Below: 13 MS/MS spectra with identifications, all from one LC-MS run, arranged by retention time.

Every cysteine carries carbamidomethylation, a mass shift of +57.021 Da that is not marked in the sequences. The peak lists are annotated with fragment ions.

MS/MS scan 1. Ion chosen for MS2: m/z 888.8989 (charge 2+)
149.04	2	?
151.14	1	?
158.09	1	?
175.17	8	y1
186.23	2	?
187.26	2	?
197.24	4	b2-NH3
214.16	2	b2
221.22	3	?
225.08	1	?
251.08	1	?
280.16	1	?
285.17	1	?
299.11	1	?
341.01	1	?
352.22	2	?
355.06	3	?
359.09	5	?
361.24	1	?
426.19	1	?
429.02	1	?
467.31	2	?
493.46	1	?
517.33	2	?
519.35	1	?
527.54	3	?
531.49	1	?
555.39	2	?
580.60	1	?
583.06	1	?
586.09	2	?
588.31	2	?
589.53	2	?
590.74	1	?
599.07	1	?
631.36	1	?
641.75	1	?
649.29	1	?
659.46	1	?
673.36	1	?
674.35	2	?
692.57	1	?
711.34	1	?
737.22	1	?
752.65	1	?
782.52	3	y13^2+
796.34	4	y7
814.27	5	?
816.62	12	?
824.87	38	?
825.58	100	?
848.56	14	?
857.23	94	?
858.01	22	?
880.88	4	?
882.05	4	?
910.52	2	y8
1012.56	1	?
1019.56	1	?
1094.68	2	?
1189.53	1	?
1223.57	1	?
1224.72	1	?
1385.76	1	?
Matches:
1) GRM[+15.9949]EEM[+15.9949]TNHAAGWVR 0.90
Mass error: +0.0 ppm
Cleavages seen: 4 of 14
Neutral mass: 1775.783 Da

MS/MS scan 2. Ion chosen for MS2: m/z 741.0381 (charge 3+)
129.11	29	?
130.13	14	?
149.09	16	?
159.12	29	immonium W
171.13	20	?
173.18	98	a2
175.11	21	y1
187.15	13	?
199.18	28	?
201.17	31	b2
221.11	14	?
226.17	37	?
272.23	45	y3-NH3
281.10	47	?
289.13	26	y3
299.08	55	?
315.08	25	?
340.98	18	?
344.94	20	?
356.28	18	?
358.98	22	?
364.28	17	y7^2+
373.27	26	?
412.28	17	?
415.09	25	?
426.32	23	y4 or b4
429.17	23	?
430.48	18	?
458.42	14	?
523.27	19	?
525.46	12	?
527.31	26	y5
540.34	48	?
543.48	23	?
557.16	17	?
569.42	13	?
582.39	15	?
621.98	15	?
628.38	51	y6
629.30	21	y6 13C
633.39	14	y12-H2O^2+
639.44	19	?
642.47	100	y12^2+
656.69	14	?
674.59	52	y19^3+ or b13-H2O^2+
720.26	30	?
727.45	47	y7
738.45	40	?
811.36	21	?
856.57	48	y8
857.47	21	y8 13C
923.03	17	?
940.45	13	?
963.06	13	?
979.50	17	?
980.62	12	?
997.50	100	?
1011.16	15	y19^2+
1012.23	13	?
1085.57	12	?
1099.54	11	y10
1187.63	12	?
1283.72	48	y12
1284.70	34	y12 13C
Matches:
1) TVPKGEQPTPSGWEVTTHGGR 0.99
Mass error: +0.1 ppm
Cleavages seen: 9 of 20
Neutral mass: 2220.092 Da

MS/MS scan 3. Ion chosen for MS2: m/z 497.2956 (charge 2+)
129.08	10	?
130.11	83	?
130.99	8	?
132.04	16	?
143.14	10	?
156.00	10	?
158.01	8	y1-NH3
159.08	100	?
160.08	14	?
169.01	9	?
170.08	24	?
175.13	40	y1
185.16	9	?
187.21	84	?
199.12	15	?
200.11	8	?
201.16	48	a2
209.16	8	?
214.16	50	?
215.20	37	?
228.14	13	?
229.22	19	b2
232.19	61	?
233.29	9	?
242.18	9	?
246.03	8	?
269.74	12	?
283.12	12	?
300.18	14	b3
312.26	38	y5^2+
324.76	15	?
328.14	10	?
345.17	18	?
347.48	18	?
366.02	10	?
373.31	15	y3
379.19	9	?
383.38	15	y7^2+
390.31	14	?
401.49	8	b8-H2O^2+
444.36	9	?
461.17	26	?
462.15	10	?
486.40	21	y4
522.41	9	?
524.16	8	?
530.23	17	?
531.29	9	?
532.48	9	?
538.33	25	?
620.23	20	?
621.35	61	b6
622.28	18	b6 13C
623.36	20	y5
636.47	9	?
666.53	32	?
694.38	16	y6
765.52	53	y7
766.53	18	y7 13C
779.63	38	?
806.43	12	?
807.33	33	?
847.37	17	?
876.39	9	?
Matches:
1) DLAAHLVVR 0.99
Mass error: -0.1 ppm
Cleavages seen: 6 of 8
Neutral mass: 992.577 Da

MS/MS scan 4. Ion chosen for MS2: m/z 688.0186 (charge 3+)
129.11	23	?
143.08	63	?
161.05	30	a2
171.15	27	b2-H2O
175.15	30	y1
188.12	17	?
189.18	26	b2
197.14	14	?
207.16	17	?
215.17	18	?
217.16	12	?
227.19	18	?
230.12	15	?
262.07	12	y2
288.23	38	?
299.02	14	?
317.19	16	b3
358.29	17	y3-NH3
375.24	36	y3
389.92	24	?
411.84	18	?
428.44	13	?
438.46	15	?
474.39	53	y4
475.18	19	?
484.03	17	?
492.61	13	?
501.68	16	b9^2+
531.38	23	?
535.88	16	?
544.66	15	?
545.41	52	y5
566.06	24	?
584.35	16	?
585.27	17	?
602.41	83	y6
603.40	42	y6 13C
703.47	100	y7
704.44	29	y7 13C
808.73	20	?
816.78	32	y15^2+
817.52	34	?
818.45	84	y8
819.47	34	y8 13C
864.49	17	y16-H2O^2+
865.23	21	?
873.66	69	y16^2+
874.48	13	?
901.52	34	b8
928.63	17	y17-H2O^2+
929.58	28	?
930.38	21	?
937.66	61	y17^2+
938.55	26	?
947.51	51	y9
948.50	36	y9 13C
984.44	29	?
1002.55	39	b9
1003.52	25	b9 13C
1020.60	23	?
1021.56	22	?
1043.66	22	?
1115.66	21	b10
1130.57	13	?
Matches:
1) STQLGREETLEDTGAVLSR 0.99
Mass error: +0.1 ppm
Cleavages seen: 14 of 18
Neutral mass: 2061.034 Da

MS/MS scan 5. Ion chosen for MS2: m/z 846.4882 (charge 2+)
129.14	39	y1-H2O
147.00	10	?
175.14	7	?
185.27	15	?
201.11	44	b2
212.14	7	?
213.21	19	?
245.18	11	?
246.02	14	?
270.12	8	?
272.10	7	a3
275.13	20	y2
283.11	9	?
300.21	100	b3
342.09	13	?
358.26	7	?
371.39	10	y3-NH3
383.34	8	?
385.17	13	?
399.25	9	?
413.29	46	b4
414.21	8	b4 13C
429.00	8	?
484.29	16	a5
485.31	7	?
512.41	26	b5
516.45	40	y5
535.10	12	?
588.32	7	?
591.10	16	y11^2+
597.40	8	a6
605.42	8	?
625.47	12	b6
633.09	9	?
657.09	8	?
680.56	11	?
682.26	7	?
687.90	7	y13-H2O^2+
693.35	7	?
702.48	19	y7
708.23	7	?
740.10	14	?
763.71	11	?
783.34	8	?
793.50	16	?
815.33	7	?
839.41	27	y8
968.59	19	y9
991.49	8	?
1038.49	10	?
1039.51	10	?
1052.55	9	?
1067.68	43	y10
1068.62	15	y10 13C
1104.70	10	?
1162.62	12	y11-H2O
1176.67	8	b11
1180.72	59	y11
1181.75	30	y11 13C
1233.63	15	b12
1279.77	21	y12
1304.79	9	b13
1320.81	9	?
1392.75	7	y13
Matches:
1) AEVLVLVEHADGALKK 0.99
Mass error: +0.0 ppm
Cleavages seen: 12 of 15
Neutral mass: 1690.962 Da

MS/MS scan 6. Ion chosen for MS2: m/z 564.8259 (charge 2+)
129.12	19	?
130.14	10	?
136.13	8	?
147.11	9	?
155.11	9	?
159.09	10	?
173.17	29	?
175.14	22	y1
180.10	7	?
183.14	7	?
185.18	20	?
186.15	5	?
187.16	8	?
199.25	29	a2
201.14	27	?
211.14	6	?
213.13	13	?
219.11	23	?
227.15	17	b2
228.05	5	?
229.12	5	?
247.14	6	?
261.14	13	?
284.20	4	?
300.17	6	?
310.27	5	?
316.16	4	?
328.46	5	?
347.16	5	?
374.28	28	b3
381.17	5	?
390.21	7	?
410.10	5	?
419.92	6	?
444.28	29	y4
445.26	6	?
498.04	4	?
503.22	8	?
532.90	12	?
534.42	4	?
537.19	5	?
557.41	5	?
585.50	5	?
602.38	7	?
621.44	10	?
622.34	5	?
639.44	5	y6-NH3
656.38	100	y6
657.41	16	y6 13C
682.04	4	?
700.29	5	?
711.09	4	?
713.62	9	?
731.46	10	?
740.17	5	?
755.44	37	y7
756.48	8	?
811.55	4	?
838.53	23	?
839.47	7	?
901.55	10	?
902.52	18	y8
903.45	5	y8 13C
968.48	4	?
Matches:
1) LLM[+15.9949]VPDAVVR 0.99
Mass error: -0.0 ppm
Cleavages seen: 5 of 9
Neutral mass: 1127.637 Da

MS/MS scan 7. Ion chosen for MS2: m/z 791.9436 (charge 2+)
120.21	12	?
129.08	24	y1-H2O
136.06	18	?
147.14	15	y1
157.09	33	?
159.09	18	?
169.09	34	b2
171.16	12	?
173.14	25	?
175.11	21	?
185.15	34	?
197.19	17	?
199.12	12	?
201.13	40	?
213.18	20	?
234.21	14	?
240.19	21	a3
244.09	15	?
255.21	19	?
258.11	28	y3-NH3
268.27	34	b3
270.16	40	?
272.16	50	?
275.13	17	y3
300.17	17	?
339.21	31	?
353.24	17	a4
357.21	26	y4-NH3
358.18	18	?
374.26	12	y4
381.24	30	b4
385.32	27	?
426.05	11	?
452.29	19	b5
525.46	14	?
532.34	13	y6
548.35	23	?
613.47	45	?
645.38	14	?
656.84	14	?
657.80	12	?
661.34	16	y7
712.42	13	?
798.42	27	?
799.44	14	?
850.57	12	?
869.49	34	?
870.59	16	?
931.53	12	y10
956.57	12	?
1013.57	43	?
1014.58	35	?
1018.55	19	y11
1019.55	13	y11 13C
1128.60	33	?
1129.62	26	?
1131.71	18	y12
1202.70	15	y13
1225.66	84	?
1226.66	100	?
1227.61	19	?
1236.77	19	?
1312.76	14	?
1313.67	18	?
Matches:
1) APVLALSGNVESAVAGK 0.99
Mass error: +0.0 ppm
Cleavages seen: 11 of 16
Neutral mass: 1581.873 Da

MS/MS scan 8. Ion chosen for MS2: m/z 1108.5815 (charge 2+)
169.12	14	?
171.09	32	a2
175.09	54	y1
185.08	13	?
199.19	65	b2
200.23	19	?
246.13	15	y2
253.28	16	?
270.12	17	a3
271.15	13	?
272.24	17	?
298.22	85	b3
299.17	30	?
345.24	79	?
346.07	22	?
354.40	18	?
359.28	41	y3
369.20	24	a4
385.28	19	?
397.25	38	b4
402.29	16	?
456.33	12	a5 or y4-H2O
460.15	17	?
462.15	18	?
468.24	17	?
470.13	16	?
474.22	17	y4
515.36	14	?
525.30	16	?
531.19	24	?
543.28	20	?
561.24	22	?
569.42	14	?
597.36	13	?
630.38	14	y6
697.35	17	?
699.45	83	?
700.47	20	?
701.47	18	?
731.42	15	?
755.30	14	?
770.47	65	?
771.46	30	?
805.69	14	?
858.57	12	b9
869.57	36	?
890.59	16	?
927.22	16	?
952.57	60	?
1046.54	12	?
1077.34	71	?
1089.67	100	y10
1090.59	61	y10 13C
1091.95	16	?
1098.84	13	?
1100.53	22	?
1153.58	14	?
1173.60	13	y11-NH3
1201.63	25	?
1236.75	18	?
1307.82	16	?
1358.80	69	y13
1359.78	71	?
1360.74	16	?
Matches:
1) VVVVSTTGDPATPYQAGVDLAR 0.99
Mass error: -0.0 ppm
Cleavages seen: 10 of 21
Neutral mass: 2215.148 Da

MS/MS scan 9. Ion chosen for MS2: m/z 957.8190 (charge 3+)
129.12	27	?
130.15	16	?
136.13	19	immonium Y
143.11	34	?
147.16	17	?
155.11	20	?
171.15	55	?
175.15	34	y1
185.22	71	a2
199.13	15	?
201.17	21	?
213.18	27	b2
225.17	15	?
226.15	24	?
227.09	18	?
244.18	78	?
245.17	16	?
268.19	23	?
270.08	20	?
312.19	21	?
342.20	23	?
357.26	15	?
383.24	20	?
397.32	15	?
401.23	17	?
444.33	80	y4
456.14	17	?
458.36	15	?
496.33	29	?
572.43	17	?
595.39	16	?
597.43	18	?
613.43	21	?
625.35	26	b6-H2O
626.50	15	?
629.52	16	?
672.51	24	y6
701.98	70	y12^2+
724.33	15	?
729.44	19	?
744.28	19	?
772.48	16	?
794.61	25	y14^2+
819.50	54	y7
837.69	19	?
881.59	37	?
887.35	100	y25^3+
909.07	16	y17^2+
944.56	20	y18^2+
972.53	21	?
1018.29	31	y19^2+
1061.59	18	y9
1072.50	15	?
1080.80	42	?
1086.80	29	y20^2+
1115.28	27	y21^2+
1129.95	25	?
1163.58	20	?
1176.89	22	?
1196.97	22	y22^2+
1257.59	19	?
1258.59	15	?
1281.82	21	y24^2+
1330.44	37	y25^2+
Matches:
1) VIPGIYGHFAGGDANPEDNKFIDGLVR 0.99
Mass error: +0.0 ppm
Cleavages seen: 15 of 26
Neutral mass: 2870.435 Da

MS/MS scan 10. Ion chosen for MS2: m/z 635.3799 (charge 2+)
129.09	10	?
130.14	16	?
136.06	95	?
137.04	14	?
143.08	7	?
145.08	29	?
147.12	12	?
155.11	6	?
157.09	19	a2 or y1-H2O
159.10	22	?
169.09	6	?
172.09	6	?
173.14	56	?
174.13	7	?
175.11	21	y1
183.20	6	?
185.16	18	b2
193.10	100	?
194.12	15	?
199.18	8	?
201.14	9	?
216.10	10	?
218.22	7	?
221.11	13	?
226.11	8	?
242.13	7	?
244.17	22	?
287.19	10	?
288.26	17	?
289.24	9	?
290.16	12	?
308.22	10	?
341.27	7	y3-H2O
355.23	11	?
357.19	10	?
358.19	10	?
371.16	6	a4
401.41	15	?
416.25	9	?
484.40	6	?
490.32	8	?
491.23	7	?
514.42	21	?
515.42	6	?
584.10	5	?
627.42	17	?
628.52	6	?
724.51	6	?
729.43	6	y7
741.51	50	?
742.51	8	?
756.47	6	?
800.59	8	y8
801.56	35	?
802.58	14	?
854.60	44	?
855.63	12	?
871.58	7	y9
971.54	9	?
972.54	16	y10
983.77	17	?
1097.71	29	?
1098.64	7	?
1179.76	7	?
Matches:
1) ALITAAAADLLAR 0.85
2) AILGLPVDTTLR at M+1 0.05
More than one peptide fits the precursor and some of the fragments.
Mass error: +0.0 ppm
Cleavages seen: 6 of 12
Neutral mass: 1268.745 Da

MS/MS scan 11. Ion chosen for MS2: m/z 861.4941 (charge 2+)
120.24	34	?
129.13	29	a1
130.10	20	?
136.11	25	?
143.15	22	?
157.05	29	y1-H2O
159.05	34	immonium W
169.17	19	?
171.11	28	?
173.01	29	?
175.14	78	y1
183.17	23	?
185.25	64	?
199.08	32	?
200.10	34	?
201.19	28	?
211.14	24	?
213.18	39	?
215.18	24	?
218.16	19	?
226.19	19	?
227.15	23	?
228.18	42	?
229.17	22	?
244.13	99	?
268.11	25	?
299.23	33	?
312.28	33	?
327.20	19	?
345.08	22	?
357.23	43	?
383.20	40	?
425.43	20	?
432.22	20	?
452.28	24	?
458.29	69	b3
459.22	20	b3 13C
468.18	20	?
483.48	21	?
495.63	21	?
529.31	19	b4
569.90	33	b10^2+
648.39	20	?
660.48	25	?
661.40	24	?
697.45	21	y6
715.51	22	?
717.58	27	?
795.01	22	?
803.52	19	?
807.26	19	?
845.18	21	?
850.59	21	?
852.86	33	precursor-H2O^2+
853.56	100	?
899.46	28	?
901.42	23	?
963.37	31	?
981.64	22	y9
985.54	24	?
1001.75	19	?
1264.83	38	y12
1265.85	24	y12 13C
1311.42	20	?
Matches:
1) RWDAVIAVNLLAPQR 0.99
Mass error: -0.0 ppm
Cleavages seen: 6 of 14
Neutral mass: 1720.974 Da

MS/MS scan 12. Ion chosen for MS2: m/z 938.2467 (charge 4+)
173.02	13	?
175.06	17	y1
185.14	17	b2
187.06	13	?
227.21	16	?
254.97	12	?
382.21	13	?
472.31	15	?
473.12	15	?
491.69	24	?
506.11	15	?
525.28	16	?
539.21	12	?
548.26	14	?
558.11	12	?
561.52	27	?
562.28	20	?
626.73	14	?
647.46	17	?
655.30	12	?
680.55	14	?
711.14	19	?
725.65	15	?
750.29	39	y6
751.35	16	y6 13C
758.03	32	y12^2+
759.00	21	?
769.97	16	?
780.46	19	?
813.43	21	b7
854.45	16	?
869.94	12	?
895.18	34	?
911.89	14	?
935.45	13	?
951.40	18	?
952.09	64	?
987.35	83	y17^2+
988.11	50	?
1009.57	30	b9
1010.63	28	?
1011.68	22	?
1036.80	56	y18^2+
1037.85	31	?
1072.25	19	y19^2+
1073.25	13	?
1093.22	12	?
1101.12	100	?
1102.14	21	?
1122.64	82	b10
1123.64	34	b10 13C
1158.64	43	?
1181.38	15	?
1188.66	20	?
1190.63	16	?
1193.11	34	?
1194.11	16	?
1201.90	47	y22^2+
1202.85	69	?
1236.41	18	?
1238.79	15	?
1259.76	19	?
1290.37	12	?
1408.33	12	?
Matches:
1) IAINYHTPVIILSDGAVANGSEPWRIPDITTYPR 0.90
Mass error: -0.0 ppm
Cleavages seen: 11 of 33
Neutral mass: 3748.958 Da

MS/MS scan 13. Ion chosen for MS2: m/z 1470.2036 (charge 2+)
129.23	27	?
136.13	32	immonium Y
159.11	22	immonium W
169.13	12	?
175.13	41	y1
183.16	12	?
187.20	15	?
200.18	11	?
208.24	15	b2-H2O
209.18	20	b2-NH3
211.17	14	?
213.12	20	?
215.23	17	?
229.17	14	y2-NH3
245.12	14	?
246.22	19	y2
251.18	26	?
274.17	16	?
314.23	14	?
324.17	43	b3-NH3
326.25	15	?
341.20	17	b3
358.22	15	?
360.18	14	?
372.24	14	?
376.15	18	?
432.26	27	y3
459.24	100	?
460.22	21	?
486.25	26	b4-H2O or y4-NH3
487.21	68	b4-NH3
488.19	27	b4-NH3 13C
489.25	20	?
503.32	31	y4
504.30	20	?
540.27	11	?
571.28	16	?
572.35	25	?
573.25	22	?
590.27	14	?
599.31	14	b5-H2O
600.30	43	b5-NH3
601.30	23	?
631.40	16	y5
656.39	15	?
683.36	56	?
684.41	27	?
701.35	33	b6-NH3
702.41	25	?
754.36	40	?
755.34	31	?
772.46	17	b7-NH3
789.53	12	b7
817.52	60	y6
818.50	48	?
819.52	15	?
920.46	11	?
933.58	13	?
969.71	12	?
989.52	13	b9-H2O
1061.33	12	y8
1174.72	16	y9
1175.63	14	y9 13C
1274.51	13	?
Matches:
1) QPDYLTAFAGLWASEDLEDWKAWAR 0.90
Mass error: +0.0 ppm
Cleavages seen: 10 of 24
Neutral mass: 2938.393 Da

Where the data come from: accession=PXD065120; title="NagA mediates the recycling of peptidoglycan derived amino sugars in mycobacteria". Derived from Mycolicibacterium smegmatis. Sample conditions: material: whole cells; medium: Middlebrook 7H9; time: mid-exponential phase (OD600 0.8); genotype: wild type. Peptides were produced with trypsin as the protease. Note that the instrument was Orbitrap Fusion. Expect fragment mass errors of up to 0.5 m/z.